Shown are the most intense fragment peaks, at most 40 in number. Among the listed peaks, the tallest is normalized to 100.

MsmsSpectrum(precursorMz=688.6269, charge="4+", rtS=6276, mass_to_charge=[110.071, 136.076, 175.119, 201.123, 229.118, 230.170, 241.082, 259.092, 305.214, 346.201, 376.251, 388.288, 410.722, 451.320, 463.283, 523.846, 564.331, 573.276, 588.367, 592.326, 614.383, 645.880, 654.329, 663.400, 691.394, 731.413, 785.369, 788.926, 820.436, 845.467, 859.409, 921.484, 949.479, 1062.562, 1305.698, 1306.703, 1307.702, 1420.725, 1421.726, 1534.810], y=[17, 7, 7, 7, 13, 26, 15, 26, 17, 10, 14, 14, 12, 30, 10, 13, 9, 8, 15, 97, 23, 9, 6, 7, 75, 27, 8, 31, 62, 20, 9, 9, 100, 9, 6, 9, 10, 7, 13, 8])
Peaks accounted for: 451.32: y_1 +K[+304.2071], 614.38: y_2 +Y, 523.85: y_3²⁺ +K[+304.2071], 588.37: y_4²⁺ +E, 645.88: y_5²⁺ +D, 731.41: y_7²⁺ +GN, 788.93: y_8²⁺ +D, 845.47: y_9²⁺ +L, 376.25: b_1 +[+304.2071]-A, 463.28: b_2 +S, 592.33: b_3 +E, 691.39: b_4 +V, 820.44: b_5 +E, 949.48: b_6 +E, 1062.56: b_7 +I, 564.33: a_3, 663.40: a_4, 921.48: a_6, 201.12: EV-CO internal, 229.12: EV internal, 241.08: EE-H2O internal, 259.09: EE internal, 136.08: imm(Y), 305.21: whole tag
Ranked matches: {"[+304.2071]-ASEVEEILDGNDEK[+304.2071]YK[+304.2071]": "very high"}
Precursor error: -0.4 ppm
Share of listed intensity explained: 79%
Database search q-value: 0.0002
From protein: SWI/SNF-related matrix-associated actin-dependent regulator of chromatin subfamily B member 1 (SMARCB1, Q12824)
Location: 93-108
Neutral mass: 2750.478 Da
Order not fixed by the main ion series: G10-N11

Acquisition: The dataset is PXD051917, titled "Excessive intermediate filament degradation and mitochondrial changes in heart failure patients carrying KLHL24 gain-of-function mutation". Sample organism: Homo sapiens. The proteins were cleaved with trypsin. Precursors were fragmented using HCD; instrument: Orbitrap Exploris 480.